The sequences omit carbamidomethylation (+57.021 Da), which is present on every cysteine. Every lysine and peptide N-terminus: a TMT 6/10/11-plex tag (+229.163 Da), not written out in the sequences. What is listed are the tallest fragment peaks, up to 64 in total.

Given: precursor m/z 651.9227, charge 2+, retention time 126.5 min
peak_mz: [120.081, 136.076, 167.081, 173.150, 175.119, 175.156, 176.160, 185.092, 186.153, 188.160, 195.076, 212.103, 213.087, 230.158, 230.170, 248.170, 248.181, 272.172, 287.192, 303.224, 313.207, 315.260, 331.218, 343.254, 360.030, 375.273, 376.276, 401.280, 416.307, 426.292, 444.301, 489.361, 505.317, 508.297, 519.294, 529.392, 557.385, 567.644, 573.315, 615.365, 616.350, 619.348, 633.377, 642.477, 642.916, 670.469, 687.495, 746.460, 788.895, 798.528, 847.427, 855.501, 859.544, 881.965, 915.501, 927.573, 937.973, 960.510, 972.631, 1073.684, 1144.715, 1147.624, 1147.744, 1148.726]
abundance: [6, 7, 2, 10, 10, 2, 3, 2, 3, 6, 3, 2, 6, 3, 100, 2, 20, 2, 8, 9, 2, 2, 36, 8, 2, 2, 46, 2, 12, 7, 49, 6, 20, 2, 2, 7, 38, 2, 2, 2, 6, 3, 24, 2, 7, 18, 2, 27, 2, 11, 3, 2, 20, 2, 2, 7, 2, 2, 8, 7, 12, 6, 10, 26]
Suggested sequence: TIILQEK
Probability correct: 25%
Alternatives: TLLLQEK, probability 25%; TILLQEK, probability 25%; TLILQEK, probability 25%
I/L variants: identical fragment masses.
Observed mass: 1301.831 Da
Annotated peaks (best match):
* 230.170 = intact tag
* 303.224 = a1
* 331.218 = b1
* 376.276 = y1
* 416.307 = a2
* 426.292 = b2-H2O
* 444.301 = b2
* 505.317 = y2
* 529.392 = a3
* 557.385 = b3
* 615.365 = y3-H2O
* 616.350 = y3-NH3
* 633.377 = y3
* 642.477 = a4
* 642.916 = parent-H2O 2+
* 670.469 = b4
* 746.460 = y4
* 798.528 = b5
* 859.544 = y5
* 927.573 = b6
* 972.631 = y6

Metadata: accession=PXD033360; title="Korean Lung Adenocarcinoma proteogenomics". The biological material was derived from Homo sapiens. Proteins were proteolysed with trypsin. Note that the data were acquired on Q Exactive with HCD fragmentation.